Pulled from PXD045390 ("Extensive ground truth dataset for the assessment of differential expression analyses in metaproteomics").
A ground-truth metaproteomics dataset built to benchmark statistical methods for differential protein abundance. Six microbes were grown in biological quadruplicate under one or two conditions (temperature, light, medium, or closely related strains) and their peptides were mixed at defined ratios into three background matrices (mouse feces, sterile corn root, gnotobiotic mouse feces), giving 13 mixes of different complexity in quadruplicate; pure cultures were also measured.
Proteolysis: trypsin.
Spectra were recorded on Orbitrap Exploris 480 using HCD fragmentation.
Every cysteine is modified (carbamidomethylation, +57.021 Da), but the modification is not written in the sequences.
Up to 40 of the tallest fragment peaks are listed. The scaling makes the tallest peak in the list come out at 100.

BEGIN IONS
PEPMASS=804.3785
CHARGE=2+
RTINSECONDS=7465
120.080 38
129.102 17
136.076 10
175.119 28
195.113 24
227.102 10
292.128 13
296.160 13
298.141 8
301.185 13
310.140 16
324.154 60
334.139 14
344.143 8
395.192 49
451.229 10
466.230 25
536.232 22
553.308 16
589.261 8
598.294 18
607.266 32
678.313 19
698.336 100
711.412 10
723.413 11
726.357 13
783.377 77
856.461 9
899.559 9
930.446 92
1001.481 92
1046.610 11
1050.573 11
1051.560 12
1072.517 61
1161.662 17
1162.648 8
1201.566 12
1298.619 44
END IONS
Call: [Gln->pyro-Glu]-QTPPEAAFGQFFER - very high
Modifications: cyclisation to pyroglutamate on the N-terminus | Backbone bonds with an ion: 11 of 13 | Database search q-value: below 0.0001 | Species: Rhizobium johnstonii | Residues the ladder does not order: Q1-T2, F12-E13
Fragment annotation:
698.336  y12++
930.446  y7
1001.481  y8
783.377  y6
1072.517  y9
324.154  PPE internal
395.192  PPEA internal
1298.619  y11
120.080  F immonium
607.266  b6
175.119  y1
466.230  PPEAA internal
195.113  PP internal
536.232  b5
678.313  b7
598.294  y4
310.140  b3
296.160  TPP internal
726.357  y5
292.128  b3-H2O
1201.566  y10
451.229  y3
227.102  PE internal
589.261  b6-H2O
298.141  PEA internal